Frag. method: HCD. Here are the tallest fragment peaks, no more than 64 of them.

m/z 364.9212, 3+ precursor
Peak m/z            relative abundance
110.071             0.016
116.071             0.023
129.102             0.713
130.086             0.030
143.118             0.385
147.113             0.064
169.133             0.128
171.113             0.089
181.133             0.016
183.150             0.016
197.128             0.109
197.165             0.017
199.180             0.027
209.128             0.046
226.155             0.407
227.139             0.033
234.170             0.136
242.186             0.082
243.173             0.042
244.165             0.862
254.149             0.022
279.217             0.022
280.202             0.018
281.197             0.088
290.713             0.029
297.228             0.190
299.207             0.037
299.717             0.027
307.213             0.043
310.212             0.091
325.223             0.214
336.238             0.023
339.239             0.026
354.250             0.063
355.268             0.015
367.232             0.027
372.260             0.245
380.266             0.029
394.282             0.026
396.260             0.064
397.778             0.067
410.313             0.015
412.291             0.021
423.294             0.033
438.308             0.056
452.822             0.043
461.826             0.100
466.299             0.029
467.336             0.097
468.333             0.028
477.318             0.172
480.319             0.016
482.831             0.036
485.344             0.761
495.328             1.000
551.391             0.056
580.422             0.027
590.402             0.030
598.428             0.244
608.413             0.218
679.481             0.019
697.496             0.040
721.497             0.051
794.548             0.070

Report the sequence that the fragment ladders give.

Taking the precursor at m/z 364.9212 with its charge of 3+, we get a neutral mass of 1091.742 Da.

y series, read from the C-terminus, starting from water plus a proton (19.018):
y1 147.113: +128.095 = K
y2 244.165: +97.052 = P
y3 372.260: +128.095 = K
y4 485.344: +113.084 = L/I
y5 598.428: +113.084 = L/I
y6 697.496: +99.068 = V
y7 794.548: +97.052 = P
Beyond the last y ion, up to the whole peptide (MH+): 298.20 = residues not identified by this step

Reading from the N-terminal end, the b series starts at a proton (1.007):
b2 171.113: +170.106 = possibly A + V, or G + L/I
b3 299.207: +128.094 = K
b4 396.260: +97.053 = P
b5 495.328: +99.068 = V
b6 608.413: +113.085 = L/I
b7 721.497: +113.084 = L/I
The whole peptide (MH+ - H2O) lies 353.24 above the last b ion, matching residues not identified by this step

The steps fix <170.106>KPVLLKPK, where a mass stands for residues that they leave open. Mass does not tell L from I, so L stands for either.

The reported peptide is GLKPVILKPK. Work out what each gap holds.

Gap 170.106 -> GL (170.106)
Its calculated mass is 1091.743 Da, and the precursor gives 1091.742.

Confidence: 99%
Marked peaks: y1 = 147.113, y2 = 244.165, y3 = 372.260, y4 = 485.344, y4²⁺ = 243.173, y5 = 598.428, y5²⁺ = 299.717, y6 = 697.496, y7 = 794.548, y7²⁺ = 397.778, y8²⁺ = 461.826, b2 = 171.113, b3 = 299.207, b4 = 396.260, b5 = 495.328, b6 = 608.413, b7 = 721.497, y1-H2O = 129.102, y1-NH3 = 130.086, y2-H2O = 226.155, y2-NH3 = 227.139, y3-H2O = 354.250, y4-H2O = 467.336, b3-H2O = 281.197, b5-H2O = 477.318, b6-H2O = 590.402, a2 = 143.118, int. PV-CO = 169.133, int. PV = 197.128, int. LK = 242.186, int. PVI = 310.212, int. KPV = 325.223, int. LKP = 339.239, int. ILK = 355.268, int. PVIL = 423.294, int. LKPV = 438.308, int. PVILK = 551.391